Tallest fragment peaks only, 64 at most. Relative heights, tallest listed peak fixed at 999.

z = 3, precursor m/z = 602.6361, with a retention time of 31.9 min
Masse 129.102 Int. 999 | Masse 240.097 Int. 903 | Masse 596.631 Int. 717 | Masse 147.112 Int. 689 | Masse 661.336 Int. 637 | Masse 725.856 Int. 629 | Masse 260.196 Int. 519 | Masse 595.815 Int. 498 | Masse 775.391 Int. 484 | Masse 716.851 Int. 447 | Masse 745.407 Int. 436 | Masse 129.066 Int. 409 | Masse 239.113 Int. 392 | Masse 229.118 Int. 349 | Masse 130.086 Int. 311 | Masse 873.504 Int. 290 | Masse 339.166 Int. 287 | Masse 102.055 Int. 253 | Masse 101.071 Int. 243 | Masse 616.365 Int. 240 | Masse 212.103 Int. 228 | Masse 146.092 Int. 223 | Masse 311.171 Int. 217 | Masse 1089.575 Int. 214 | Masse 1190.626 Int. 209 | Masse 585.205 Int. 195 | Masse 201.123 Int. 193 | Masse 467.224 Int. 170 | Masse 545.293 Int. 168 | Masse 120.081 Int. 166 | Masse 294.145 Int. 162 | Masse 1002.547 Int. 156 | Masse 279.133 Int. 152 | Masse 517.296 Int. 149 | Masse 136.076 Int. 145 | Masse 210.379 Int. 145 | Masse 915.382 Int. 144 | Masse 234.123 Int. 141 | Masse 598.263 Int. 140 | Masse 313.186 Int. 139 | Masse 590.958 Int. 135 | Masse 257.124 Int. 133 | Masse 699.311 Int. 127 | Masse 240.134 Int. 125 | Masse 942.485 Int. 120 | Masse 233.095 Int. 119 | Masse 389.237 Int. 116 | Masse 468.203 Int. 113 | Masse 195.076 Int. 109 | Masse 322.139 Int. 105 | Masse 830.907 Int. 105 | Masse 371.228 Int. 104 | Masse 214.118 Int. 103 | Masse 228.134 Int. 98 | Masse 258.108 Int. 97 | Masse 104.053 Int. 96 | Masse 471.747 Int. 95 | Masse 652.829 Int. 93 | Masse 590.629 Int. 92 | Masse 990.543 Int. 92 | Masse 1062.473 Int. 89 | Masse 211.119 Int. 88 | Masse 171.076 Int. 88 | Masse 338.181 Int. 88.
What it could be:
#1 QQVEMTSEKEVQELK: 99%
Mods: none | Matched intensity: 77% | Cleavages seen: 13 of 14 | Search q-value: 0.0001 | From protein: Betaine--homocysteine S-methyltransferase 1-like isoform X1 (LOC116297504, A0A6P8I1E8) | Order taken from the database: none
Peak identities:
| m/z | ion |
|---|---|
| 129.102 | y1-H2O |
| 240.097 | b2-NH3 |
| 596.631 | precursor-H2O³⁺ |
| 147.112 | y1 |
| 661.336 | y11²⁺ |
| 725.856 | y12²⁺ |
| 260.196 | y2 |
| 595.815 | y10²⁺ |
| 775.391 | y13²⁺ |
| 716.851 | y12-H2O²⁺ |
| 745.407 | y6 |
| 239.113 | b2-H2O |
| 229.118 | internal VE |
| 130.086 | y1-NH3 |
| 873.504 | y7 |
| 339.166 | b3-NH3 |
| 102.055 | imm(E) |
| 101.071 | a1 |
| 616.365 | y5 |
| 1089.575 | y9 |
| 1190.626 | y10 |
| 201.123 | internal VE-CO |
| 467.224 | b4-H2O |
| 545.293 | y9²⁺ |
| 1002.547 | y8 |
| 517.296 | y4 |
| 915.382 | b8-H2O |
| 598.263 | b5-H2O |
| 257.124 | b2 |
| 699.311 | b6-H2O |
| 233.095 | internal MT |
| 389.237 | y3 |
| 468.203 | b4-NH3 |
| 830.907 | y14-NH3²⁺ |
| 371.228 | y3-H2O |
| 228.134 | internal QV |
| 258.108 | internal QE |
| 104.053 | imm(M) |
| 652.829 | y11-NH3²⁺ |
| 338.181 | b3-H2O |

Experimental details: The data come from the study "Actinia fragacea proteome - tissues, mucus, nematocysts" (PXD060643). Sample source (organism): Actinia fragacea. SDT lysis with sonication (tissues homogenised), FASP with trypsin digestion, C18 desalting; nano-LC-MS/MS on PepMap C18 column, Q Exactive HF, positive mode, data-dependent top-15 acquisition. Conditions of this sample: material: nematocysts; extract: SDT buffer protein extract, trypsin digest. Proteolytic enzyme: trypsin. Measurements were performed with Q Exactive HF as the instrument.